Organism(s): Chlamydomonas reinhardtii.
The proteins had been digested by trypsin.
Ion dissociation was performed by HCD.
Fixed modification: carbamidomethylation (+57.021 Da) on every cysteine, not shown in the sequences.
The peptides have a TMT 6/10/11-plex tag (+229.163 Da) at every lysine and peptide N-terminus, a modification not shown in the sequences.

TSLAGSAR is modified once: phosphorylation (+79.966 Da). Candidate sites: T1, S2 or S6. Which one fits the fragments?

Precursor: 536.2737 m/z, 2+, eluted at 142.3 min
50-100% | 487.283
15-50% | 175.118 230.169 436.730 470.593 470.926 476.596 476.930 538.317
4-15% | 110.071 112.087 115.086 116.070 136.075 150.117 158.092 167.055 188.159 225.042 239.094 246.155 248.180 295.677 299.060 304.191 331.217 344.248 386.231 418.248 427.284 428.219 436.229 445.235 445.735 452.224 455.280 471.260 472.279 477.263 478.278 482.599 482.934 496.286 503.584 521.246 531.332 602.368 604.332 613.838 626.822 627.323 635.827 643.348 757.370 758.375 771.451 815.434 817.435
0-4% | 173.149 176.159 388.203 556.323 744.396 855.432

Site assignment: S6 (TSLAGS(ph)AR). Agreement with b2 at 418.248, b3 at 531.332 and b4 at 602.368 is found for S6 but not for S2. Localization to S6 is in line with b2 at 418.248, b3 at 531.332 and b4 at 602.368; localization to T1 is not.

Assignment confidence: high, 99%
Marked peaks:
Imm-R-NH3: 112.09
y1-NH3: 158.09
y1: 175.12
cleaved tag: 230.17
y2: 246.16
b1: 331.22
b2: 418.25
precursor-H3PO4²⁺: 487.28
b3: 531.33
y6-H3PO4: 556.32
b4: 602.37
y7-H3PO4: 643.35